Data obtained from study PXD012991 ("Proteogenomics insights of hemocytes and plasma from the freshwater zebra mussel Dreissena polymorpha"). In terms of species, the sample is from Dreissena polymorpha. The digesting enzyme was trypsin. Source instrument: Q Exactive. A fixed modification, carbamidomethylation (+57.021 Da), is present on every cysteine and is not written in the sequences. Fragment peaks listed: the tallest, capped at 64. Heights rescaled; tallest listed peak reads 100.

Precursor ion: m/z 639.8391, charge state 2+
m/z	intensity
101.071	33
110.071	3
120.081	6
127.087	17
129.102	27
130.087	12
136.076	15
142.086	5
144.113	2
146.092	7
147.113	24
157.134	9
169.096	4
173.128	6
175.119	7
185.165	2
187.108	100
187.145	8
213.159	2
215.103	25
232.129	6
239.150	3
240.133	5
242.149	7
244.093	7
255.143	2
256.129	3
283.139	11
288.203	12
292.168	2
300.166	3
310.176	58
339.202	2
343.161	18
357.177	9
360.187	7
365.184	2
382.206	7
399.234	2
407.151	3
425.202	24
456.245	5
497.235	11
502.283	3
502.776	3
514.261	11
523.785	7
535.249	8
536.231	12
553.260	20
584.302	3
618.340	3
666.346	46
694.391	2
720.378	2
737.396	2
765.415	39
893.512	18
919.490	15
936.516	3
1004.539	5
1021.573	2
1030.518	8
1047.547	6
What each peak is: 147.113 y1, 310.176 y2, 425.202 y3, 553.260 y4, 666.346 y5, 765.415 y6, 936.516 y7, 215.103 b2, 343.161 b3, 514.261 b4, 129.102 y1-H2O, 130.087 y1-NH3, 292.168 y2-H2O, 535.249 y4-H2O, 536.231 y4-NH3, 919.490 y7-NH3, 1047.547 y8-NH3, 523.785 y8-H2O 2+, 497.235 b4-NH3, 187.108 a2, 185.165 VL-CO internal, 213.159 VL internal, 242.149 LQ internal, 244.093 QD internal, 300.166 QK[Carbamyl] internal, 357.177 LQD internal, 399.234 VQK[Carbamyl] internal, 456.245 VLQD internal, 101.071 imm. Q, 136.076 imm. Y
Candidates:
1. DVQK[Carbamyl]VLQDYK: very likely, 90%
Mods: carbamylation on K4
Monoisotopic mass: 1277.6616 Da
Error: +1.6 ppm
Matched intensity: 75%
Bonds covered: 8 of 9
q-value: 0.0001
Order not shown by the fragments: D1-V2